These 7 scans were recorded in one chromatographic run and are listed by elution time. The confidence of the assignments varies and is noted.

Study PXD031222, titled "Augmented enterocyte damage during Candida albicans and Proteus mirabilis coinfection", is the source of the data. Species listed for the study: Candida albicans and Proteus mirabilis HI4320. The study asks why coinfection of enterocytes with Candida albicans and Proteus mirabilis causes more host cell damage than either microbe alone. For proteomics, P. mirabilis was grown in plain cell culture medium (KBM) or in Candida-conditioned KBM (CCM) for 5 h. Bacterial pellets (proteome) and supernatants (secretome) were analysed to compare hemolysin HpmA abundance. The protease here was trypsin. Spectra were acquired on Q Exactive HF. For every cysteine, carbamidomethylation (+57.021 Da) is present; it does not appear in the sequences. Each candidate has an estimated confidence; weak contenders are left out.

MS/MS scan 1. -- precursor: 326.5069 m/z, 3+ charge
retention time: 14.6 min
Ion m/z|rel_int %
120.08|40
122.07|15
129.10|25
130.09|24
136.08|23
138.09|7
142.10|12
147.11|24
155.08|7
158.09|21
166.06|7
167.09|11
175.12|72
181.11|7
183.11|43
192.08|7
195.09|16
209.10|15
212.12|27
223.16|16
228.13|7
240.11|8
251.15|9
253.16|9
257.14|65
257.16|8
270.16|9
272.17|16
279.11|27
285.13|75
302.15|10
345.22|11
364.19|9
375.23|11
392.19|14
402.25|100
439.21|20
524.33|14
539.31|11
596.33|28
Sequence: HFPGHGAVR (0.99)
Fragment ions:
  175.12 y1
  345.22 y3
  402.25 y4
  539.31 y5
  270.16 y5++
  596.33 y6
  285.13 b2
  439.21 b4
  158.09 y1-NH3
  257.16 y2-NH3
  257.14 a2
  155.08 internal PG
  167.09 internal GH-CO
  195.09 internal GH
  228.13 internal GAV
  302.15 internal FPG
  120.08 Imm-F

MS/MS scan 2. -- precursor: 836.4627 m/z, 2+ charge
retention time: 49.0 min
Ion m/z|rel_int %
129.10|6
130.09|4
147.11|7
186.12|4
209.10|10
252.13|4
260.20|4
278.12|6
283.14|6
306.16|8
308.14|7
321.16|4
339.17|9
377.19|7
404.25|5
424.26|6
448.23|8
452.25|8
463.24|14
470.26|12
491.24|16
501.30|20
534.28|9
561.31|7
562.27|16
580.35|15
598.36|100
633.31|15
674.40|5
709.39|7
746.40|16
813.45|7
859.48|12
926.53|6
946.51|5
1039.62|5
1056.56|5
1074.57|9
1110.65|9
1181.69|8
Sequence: GGAPAHAALLSQPPGSLK (0.99)
Fragment ions:
  147.11 y1
  260.20 y2
  404.25 y4
  501.30 y5
  598.36 y6
  813.45 y8
  926.53 y9
  1039.62 y10
  1110.65 y11
  1181.69 y12
  283.14 b4
  491.24 b6
  562.27 b7
  633.31 b8
  746.40 b9
  859.48 b10
  946.51 b11
  1074.57 b12
  129.10 y1-H2O
  130.09 y1-NH3
  580.35 y6-H2O
  709.39 y7-NH3
  1056.56 b12-H2O
  463.24 a6
  534.28 a7
  209.10 internal AH
  252.13 internal PPG
  306.16 internal PAH
  339.17 internal PPGS
  377.19 internal APAH
  448.23 internal PAHAA
  452.25 internal PPGSL
  561.31 internal PAHAAL

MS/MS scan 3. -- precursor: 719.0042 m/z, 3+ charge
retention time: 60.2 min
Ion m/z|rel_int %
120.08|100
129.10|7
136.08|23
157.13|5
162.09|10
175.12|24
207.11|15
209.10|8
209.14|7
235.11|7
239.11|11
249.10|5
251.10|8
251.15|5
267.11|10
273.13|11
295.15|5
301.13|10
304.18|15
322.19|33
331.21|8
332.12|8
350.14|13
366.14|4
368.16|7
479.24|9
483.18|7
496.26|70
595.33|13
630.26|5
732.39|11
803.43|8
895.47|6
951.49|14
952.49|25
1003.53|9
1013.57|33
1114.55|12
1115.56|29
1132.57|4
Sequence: FSDYFDTHEPIAHVPSHR (0.90)
Fragment ions:
  175.12 y1
  496.26 y4
  595.33 y5
  732.39 y6
  803.43 y7
  1013.57 y9
  235.11 b2
  350.14 b3
  295.15 y2-NH3
  479.24 y4-NH3
  332.12 b3-H2O
  207.11 a2
  209.10 internal AH
  239.11 internal TH
  249.10 internal HE-H2O
  267.11 internal HE
  322.19 internal IAH
  368.16 internal THE
  483.18 internal DTHE
  120.08 Imm-F
  136.08 Imm-Y

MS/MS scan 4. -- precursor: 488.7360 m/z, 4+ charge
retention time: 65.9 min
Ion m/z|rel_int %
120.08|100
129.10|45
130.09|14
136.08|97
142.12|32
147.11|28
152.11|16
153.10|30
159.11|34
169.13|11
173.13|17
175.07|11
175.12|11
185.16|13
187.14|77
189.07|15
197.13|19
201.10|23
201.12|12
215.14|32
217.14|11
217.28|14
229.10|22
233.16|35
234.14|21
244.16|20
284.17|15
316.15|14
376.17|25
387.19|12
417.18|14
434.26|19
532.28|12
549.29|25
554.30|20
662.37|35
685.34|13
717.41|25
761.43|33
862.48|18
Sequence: MGVEIYSVSTDTHFTHK (0.90)
Fragment ions:
  147.11 y1
  284.17 y2
  532.28 y4
  189.07 b2
  417.18 b4
  129.10 y1-H2O
  130.09 y1-NH3
  120.08 Imm-F
  136.08 Imm-Y
Likely interfering peptide: LTVLDSLSK, charge 2, m/z 488.29; its peaks: b2 215.14, y2 234.14, y4 434.26, y5 549.29, y6 662.37, y8 862.48

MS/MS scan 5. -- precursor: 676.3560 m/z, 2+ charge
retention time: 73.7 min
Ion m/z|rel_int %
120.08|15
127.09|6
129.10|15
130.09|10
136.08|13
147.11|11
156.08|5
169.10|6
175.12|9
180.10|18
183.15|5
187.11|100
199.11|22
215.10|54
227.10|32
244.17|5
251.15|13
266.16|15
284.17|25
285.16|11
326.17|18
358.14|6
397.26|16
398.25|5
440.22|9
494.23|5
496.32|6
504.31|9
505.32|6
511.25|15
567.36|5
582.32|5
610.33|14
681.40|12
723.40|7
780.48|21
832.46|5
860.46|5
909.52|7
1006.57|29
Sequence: DVMPEVNAVLHK (0.99)
Fragment ions:
  147.11 y1
  284.17 y2
  397.26 y3
  496.32 y4
  567.36 y5
  681.40 y6
  780.48 y7
  909.52 y8
  1006.57 y9
  215.10 b2
  129.10 y1-H2O
  130.09 y1-NH3
  266.16 y2-H2O
  610.33 y11-NH3++
  187.11 a2
  199.11 internal PE-CO
  227.10 internal PE
  251.15 internal LH
  285.16 internal VNA
  326.17 internal PEV
  358.14 internal MPE
  440.22 internal PEVN
  511.25 internal PEVNA

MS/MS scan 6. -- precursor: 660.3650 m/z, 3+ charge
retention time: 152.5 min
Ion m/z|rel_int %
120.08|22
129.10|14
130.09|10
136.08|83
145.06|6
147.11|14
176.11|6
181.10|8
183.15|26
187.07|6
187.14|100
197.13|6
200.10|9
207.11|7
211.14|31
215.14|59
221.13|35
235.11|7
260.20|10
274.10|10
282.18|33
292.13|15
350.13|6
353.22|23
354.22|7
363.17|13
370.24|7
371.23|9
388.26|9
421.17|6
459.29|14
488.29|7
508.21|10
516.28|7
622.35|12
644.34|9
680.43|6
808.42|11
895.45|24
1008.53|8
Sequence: TLLPLAAYQISGEYAQIK (0.99)
Fragment ions:
  147.11 y1
  260.20 y2
  388.26 y3
  459.29 y4
  622.35 y5
  808.42 y7
  895.45 y8
  1008.53 y9
  215.14 b2
  680.43 b7
  129.10 y1-H2O
  130.09 y1-NH3
  370.24 y3-H2O
  371.23 y3-NH3
  197.13 b2-H2O
  187.14 a2
  145.06 internal SG
  183.15 internal LP-CO
  187.07 internal GE
  200.10 internal AQ
  207.11 internal AY-CO
  211.14 internal LP
  235.11 internal AY
  274.10 internal SGE
  282.18 internal PLA
  292.13 internal YQ
  350.13 internal GEY
  353.22 internal PLAA
  363.17 internal AYQ
  421.17 internal GEYA
  516.28 internal PLAAY
  644.34 internal PLAAYQ
  136.08 Imm-Y

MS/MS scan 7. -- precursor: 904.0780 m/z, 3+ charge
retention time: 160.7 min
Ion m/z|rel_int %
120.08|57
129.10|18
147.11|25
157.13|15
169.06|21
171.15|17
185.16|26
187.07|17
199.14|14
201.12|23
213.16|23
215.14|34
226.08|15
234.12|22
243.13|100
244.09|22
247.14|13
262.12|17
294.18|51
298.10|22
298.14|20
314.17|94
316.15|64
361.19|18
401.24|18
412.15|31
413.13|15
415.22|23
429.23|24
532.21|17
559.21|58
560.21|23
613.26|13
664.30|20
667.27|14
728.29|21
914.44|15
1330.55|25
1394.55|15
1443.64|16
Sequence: EGENFVVLSDILGDEDHLGDM[Oxidation]DFK (0.60)
Fragment ions:
  147.11 y1
  294.18 y2
  728.29 y6
  1394.55 y12
  187.07 b2
  129.10 y1-H2O
  664.30 y6-CH4SO
  914.44 y8-CH4SO
  1330.55 y12-CH4SO
  1443.64 y13-CH4SO
  169.06 b2-H2O
  298.10 b3-H2O
  412.15 b4-H2O
  413.13 b4-NH3
  559.21 b5-H2O
  298.14 internal LSD-H2O
  316.15 internal LSD
  361.19 internal NFV
  415.22 internal VLSD
  429.23 internal LSDI
  120.08 Imm-F